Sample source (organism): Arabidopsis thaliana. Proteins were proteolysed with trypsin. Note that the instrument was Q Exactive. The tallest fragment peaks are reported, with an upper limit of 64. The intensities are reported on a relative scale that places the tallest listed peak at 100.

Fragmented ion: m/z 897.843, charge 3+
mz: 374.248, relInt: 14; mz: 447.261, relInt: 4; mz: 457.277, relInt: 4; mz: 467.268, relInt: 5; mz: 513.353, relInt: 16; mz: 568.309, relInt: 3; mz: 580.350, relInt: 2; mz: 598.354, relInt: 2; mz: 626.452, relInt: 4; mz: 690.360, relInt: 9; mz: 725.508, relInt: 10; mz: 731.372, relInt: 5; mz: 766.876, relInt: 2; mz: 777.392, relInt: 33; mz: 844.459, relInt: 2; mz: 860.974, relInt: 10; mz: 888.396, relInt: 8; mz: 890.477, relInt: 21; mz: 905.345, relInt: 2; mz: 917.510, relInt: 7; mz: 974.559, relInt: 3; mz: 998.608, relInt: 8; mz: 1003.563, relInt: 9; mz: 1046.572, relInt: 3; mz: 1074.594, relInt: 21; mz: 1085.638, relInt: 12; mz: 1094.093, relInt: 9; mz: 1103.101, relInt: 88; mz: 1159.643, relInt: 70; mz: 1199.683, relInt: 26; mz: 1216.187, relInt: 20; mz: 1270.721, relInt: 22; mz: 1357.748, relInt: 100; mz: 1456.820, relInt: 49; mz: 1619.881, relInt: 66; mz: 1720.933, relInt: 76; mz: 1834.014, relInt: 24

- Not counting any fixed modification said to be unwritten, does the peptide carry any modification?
  Negative.

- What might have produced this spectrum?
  {"FLILGGGSLLTYVSANSTGDVLPIKR": "very strong"}

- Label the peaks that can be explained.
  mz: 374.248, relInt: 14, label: b(3); mz: 447.261, relInt: 4, label: none; mz: 457.277, relInt: 4, label: none; mz: 467.268, relInt: 5, label: none; mz: 513.353, relInt: 16, label: y(4); mz: 568.309, relInt: 3, label: none; mz: 580.350, relInt: 2, label: none; mz: 598.354, relInt: 2, label: none; mz: 626.452, relInt: 4, label: none; mz: 690.360, relInt: 9, label: none; mz: 725.508, relInt: 10, label: y(6); mz: 731.372, relInt: 5, label: none; mz: 766.876, relInt: 2, label: none; mz: 777.392, relInt: 33, label: none; mz: 844.459, relInt: 2, label: none; mz: 860.974, relInt: 10, label: y(16)²⁺; mz: 888.396, relInt: 8, label: none; mz: 890.477, relInt: 21, label: none; mz: 905.345, relInt: 2, label: none; mz: 917.510, relInt: 7, label: y(17)²⁺; mz: 974.559, relInt: 3, label: none; mz: 998.608, relInt: 8, label: y(9); mz: 1003.563, relInt: 9, label: none; mz: 1046.572, relInt: 3, label: none; mz: 1074.594, relInt: 21, label: y(21)²⁺; mz: 1085.638, relInt: 12, label: y(10); mz: 1094.093, relInt: 9, label: y(22)-H2O²⁺; mz: 1103.101, relInt: 88, label: y(22)²⁺; mz: 1159.643, relInt: 70, label: y(23)²⁺; mz: 1199.683, relInt: 26, label: y(11); mz: 1216.187, relInt: 20, label: y(24)²⁺; mz: 1270.721, relInt: 22, label: y(12); mz: 1357.748, relInt: 100, label: y(13); mz: 1456.820, relInt: 49, label: y(14); mz: 1619.881, relInt: 66, label: y(15); mz: 1720.933, relInt: 76, label: y(16); mz: 1834.014, relInt: 24, label: y(17)

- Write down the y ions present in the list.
  y4, y6, y9, y10, y11, y12, y13, y14, y15, y16, y17, y21, y22, y23 and y24.

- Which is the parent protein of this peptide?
  Photosystem I reaction center subunit VI-2, chloroplastic (PSAH2, Q9SUI6), residues 106 to 131 (other genes whose proteins hold it: 1).

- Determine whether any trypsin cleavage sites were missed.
  Cleavage was missed after K25, for a total of 1.